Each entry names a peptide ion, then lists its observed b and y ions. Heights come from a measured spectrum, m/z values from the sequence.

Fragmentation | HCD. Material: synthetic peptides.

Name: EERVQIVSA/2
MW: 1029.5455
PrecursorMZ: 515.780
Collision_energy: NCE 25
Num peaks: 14
177.09 939 y2
276.16 110 y3
321.66 90 b5^2+
378.21 260 b6^2+
389.24 20 y4
415.19 10 b3
427.74 170 b7^2+
471.26 210 b8^2+
514.26 20 b4
642.32 250 b5
755.40 799 b6
772.47 20 y7
854.47 999 b7
941.51 40 b8

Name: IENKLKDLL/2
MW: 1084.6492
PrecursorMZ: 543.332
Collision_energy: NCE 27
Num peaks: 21
132.10 150 y1
243.13 719 b2
245.19 180 y2
357.18 70 b3
360.21 30 y3
363.73 20 b6^2+
365.25 20 y6^2+
421.24 190 b7^2+
422.27 579 y7^2+
477.78 999 b8^2+
485.27 90 b4
486.79 519 y8^2+
488.31 170 y4
598.36 150 b5
601.39 290 y5
726.45 100 b6
729.49 160 y6
841.48 410 b7
843.53 669 y7
954.56 220 b8
972.57 290 y8

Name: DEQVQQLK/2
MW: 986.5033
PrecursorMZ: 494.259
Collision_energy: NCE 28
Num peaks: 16
147.11 260 y1
245.08 719 b2
258.66 20 y4^2+
260.20 190 y2
308.19 10 y5^2+
372.22 150 y6^2+
373.14 579 b3
388.26 260 y3
436.75 20 y7^2+
472.20 140 b4
516.31 669 y4
600.26 20 b5
615.38 999 y5
728.32 30 b6
743.44 869 y6
841.41 40 b7

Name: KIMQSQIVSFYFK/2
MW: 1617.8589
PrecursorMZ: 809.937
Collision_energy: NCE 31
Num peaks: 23
147.11 999 y1
242.19 182 b2
294.18 545 y2
373.23 91 b3
457.24 363 y3
501.29 91 b4
508.28 91 b9^2+
604.31 182 y4
691.34 545 y5
716.38 136 b6
790.41 318 y6
829.46 136 b7
903.50 227 y7
928.53 182 b8
1015.56 136 b9
1031.56 91 y8
1118.59 454 y9
1162.63 227 b10
1246.65 182 y10
1325.69 136 b11
1377.69 636 y11
1472.76 45 b12
1490.77 182 y12